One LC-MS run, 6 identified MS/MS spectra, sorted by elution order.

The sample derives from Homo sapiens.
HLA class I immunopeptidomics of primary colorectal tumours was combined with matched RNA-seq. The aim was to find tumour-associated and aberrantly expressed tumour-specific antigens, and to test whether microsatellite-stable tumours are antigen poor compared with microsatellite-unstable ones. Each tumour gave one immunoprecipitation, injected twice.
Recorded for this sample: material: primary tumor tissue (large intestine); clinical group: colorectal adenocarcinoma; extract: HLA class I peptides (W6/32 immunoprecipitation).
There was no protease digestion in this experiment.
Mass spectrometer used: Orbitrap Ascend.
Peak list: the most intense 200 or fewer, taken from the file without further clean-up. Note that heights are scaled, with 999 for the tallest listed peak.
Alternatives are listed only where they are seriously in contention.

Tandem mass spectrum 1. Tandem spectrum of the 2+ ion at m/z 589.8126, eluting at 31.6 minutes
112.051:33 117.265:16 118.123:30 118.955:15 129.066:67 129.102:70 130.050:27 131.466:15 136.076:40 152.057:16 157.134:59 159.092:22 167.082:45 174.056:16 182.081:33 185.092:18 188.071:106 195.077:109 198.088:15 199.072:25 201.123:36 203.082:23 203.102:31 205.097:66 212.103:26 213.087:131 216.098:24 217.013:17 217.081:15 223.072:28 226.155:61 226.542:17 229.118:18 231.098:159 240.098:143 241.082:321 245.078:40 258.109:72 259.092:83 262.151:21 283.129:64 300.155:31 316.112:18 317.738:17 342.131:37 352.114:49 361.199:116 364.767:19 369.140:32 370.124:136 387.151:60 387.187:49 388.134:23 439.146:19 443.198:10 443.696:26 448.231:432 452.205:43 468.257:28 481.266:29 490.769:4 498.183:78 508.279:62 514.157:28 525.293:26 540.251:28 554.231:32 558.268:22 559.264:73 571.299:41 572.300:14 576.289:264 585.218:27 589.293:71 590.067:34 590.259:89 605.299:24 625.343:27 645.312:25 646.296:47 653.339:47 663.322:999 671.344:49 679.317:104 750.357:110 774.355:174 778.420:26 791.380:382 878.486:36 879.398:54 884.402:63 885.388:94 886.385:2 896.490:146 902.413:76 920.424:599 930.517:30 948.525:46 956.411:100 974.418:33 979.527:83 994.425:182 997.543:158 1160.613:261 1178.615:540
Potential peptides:
1. ETNGRIPKTY	90%
Fragment annotation: 182.081: y1+ +Y; 283.129: y2+ +T; 508.279: y4+ +PK; 948.525: y8+; 525.293: y9++ +T; 231.098: b2+ +ET; 558.268: b5+ +NGR; 671.344: b6+ +I; 896.490: b8+ +PK; 997.543: b9+ +T; 930.517: y8-H2O+; 213.087: b2-H2O+; 540.251: b5-H2O+; 653.339: b6-H2O+; 878.486: b8-H2O+; 979.527: b9-H2O+; 490.769: b9-NH3++; 203.102: a2+; 1178.615: prec+; 136.076: imm. Y
Looks chimeric with: EEEQSQSRW [z=2] - 205.097: y1+; 259.092: b2+; 361.199: y2+; 388.134: b3+; 448.231: y3+; 576.289: y4+; 663.322: y5+; 791.380: y6+; 920.424: y7+; 974.418: b8+

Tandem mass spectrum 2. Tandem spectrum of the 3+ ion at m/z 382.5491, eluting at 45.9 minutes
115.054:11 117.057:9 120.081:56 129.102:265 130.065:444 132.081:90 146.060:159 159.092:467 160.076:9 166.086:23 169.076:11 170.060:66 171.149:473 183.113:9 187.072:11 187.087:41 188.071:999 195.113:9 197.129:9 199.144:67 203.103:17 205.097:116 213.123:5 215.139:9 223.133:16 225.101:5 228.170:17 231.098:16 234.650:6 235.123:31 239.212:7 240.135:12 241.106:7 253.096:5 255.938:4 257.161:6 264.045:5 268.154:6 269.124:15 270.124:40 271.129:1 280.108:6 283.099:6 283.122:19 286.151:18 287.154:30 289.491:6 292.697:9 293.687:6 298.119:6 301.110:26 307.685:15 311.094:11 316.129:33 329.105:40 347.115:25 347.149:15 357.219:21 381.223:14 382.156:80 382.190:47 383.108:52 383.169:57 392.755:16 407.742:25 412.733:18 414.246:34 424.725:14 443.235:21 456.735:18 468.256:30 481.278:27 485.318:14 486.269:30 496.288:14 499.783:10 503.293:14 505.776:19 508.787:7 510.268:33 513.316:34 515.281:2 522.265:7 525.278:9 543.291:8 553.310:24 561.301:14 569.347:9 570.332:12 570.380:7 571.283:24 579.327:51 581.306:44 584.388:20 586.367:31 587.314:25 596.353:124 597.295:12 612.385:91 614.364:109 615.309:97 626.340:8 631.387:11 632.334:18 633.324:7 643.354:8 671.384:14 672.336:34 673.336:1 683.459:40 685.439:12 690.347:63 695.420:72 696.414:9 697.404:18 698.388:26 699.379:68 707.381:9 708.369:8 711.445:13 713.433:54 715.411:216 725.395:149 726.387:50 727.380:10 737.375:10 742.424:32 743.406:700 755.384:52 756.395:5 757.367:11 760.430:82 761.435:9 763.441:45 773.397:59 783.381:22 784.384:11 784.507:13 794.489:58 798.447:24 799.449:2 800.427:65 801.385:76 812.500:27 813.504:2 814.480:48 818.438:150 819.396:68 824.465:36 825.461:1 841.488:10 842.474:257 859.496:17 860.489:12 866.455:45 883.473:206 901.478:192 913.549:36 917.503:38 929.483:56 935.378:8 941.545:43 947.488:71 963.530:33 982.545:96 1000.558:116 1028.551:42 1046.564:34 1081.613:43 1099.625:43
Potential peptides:
1. VVKERVTEW	95%
Fragment annotation: 205.097: y1+ +W; 690.347: y5+; 819.396: y6+ +E; 947.488: y7+ +K; 1046.564: y8+ +V; 199.144: b2+ +VV; 612.385: b5+ +KER; 711.445: b6+ +V; 812.500: b7+ +T; 941.545: b8+ +E; 187.087: y1-H2O+; 316.129: y2-H2O+; 672.336: y5-H2O+; 801.385: y6-H2O+; 929.483: y7-H2O+; 1028.551: y8-H2O+; 515.281: y8-NH3++; 794.489: b7-H2O+; 171.149: a2+; 584.388: a5+; 683.459: a6+; 784.507: a7+; 913.549: a8+; 414.246: internal KER; 486.269: internal ERVT; 513.316: internal VKER; 159.092: imm. W; 673.336: y5-H2O+ isotope; 813.504: b7+ isotope

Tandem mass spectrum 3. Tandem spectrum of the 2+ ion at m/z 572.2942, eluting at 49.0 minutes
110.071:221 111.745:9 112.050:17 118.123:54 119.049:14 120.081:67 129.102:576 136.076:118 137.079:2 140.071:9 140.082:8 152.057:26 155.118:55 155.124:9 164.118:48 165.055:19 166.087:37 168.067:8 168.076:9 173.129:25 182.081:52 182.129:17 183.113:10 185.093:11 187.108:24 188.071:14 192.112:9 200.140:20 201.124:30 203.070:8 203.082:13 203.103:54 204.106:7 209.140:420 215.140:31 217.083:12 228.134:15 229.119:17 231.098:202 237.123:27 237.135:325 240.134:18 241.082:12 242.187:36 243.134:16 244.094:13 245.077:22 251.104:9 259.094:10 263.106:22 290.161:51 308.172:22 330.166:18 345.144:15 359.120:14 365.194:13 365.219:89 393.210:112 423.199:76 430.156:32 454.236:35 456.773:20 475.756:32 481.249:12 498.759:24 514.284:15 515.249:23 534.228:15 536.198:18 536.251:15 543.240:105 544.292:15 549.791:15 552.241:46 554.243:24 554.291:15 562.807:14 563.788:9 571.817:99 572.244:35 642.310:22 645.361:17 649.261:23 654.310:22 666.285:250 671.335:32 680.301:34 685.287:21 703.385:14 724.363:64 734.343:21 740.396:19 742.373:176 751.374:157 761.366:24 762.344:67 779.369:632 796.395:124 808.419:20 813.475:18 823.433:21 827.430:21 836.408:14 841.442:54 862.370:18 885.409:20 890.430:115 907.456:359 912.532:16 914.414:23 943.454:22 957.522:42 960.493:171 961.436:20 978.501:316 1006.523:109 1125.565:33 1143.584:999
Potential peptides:
1. HVADENLKAF	99%
Fragment annotation: 166.087: y1+ +F; 237.123: y2+ +A; 365.219: y3+ +K; 836.408: y7+; 1006.523: y9+ +VA; 237.135: b2+ +HV; 308.172: b3+ +A; 423.199: b4+ +D; 552.241: b5+ +E; 666.285: b6+ +N; 779.369: b7+ +L; 907.456: b8+ +K; 454.236: b8++; 978.501: b9+ +A; 290.161: b3-H2O+; 534.228: b5-H2O+; 649.261: b6-NH3+; 761.366: b7-H2O+; 762.344: b7-NH3+; 890.430: b8-NH3+; 960.493: b9-H2O+; 209.140: a2+; 751.374: a7+; 1143.584: prec+; 200.140: internal KA; 217.083: internal DE-CO; 228.134: internal NL; 242.187: internal LK; 244.094: internal EN; 245.077: internal DE; 359.120: internal DEN; 430.156: internal ADEN; 110.071: imm. H; 120.081: imm. F

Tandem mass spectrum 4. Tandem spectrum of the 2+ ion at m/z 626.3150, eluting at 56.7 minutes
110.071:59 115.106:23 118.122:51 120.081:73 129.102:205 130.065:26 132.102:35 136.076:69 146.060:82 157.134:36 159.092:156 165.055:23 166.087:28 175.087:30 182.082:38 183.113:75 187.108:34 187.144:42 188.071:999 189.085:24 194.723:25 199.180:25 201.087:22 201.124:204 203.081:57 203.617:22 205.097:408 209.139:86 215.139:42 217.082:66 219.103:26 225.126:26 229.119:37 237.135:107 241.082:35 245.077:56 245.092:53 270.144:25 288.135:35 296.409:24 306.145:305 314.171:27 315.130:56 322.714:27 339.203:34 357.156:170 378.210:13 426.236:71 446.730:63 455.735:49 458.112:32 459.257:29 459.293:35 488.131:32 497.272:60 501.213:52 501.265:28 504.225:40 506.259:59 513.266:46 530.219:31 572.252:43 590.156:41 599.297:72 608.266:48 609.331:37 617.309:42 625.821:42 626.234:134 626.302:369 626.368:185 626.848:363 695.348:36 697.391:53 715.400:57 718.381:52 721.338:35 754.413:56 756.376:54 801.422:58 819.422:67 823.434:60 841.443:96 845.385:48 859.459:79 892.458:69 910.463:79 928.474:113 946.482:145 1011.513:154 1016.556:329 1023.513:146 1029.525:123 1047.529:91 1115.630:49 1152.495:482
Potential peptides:
1. EVKSSIAGSSTW	99%
Fragment annotation: 205.097: y1+ +W; 306.145: y2+ +T; 608.266: y6+; 1023.513: y10+; 229.119: b2+ +EV; 715.400: b7+; 859.459: b9+ +GS; 946.482: b10+ +S; 1047.529: b11+ +T; 288.135: y2-H2O+; 339.203: b3-H2O+; 426.236: b4-H2O+; 513.266: b5-H2O+; 314.171: b6-NH3++; 697.391: b7-H2O+; 754.413: b8-H2O+; 841.443: b9-H2O+; 928.474: b10-H2O+; 1029.525: b11-H2O+; 201.124: a2+; 617.309: prec-H2O++; 159.092: imm. W

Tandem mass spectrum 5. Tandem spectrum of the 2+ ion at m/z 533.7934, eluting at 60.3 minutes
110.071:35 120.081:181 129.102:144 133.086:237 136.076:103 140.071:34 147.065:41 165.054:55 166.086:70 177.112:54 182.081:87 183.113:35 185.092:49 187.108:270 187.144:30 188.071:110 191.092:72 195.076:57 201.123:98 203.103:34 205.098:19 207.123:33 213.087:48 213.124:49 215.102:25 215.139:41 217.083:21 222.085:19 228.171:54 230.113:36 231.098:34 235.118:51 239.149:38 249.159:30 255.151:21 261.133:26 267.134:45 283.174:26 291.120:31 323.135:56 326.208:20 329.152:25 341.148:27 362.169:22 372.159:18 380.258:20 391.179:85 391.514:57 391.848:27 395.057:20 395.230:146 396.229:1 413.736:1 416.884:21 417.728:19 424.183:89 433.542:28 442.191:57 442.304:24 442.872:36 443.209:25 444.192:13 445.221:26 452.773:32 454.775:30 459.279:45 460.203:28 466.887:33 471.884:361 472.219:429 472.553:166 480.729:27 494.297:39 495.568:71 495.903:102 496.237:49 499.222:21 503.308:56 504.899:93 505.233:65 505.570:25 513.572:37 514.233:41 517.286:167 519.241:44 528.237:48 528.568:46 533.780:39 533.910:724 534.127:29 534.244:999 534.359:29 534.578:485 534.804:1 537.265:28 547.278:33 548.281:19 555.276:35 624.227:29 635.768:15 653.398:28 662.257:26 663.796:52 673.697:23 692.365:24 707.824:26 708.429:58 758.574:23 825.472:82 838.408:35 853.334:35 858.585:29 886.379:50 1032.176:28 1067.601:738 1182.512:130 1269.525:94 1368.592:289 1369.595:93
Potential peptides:
1. ETQTLVKTF	90%
Fragment annotation: 166.086: y1+ +F; 267.134: y2+ +T; 395.230: y3+ +K; 494.297: y4+ +V; 708.429: y6+ +TL; 231.098: b2+ +ET; 460.203: b4+ +QT; 213.087: b2-H2O+; 341.148: b3-H2O+; 442.191: b4-H2O+; 555.276: b5-H2O+; 203.103: a2+; 120.081: imm. F; 396.229: y3+ isotope

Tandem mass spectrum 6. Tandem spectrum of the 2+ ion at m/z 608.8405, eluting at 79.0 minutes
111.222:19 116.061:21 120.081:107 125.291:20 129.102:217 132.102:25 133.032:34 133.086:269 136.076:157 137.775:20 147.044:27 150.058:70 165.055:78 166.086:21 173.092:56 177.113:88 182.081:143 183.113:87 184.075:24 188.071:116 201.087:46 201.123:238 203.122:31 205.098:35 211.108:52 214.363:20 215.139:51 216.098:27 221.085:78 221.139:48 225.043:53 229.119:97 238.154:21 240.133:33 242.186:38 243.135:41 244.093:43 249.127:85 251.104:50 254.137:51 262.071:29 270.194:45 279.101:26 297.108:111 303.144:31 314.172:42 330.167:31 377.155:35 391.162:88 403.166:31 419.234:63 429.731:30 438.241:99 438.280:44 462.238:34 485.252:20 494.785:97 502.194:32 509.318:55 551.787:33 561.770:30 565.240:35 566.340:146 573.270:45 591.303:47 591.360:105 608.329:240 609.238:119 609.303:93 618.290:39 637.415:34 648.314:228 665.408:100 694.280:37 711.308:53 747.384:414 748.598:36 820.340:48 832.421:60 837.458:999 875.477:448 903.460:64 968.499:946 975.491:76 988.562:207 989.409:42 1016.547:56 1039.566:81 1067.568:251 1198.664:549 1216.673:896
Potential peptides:
1. EVIKVYRYF	99%
Fragment annotation: 166.086: y1+ +F; 485.252: y3+ +RY; 648.314: y4+ +Y; 747.384: y5+ +V; 875.477: y6+ +K; 438.241: y6++; 988.562: y7+ +I; 494.785: y7++; 229.119: b2+ +EV; 429.731: y6-NH3++; 211.108: b2-H2O+; 201.123: a2+; 1216.673: prec+; 120.081: imm. F; 136.076: imm. Y